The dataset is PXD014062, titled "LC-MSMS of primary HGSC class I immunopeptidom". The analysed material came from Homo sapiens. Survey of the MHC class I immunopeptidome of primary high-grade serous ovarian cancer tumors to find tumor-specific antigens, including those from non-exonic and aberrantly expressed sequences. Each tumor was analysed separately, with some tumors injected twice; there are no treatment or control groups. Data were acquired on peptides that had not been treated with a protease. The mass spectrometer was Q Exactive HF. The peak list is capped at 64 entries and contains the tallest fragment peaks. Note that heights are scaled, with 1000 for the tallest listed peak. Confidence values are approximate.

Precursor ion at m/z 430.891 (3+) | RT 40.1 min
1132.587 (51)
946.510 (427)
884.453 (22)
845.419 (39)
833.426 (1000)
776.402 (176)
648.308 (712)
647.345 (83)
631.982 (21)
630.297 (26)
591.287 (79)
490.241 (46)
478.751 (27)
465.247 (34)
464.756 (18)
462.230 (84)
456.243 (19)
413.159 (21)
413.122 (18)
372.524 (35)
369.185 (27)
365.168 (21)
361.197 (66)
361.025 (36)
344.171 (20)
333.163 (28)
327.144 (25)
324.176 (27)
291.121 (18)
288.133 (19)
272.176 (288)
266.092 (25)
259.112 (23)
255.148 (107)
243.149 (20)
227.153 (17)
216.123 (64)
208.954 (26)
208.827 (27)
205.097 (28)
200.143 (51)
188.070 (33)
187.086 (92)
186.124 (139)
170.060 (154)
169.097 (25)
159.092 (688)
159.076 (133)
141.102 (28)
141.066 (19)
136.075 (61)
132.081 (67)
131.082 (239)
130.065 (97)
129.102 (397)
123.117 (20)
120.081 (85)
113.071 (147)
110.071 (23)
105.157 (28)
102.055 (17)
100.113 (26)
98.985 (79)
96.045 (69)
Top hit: GTWIGKGTERW
Reliability: confident, 99%
Modified residues: none
Molecular formula: C59H87N17O16
Share of listed intensity explained: 62%
Protein's organism: Homo sapiens
Neutral mass: 1289.651 Da
Stretches of unproven order: G1-T2
Identified fragments:
- y1, 205.097
- y2, 361.197
- y3, 490.241
- y4, 591.287
- y5, 648.308
- y6, 776.402
- y7, 833.426
- y8, 946.510
- y9, 1132.587
- b2, 159.076
- y1-H2O, 187.086
- y2-NH3, 344.171
- y5-H2O, 630.297
- y8-H2O++, 464.756
- y8-NH3++, 465.247
- b2-H2O, 141.066
- b3-H2O, 327.144
- a2, 131.082
- int GK, 186.124
- int TW, 288.133
- imm. E, 102.055
- imm. W, 159.092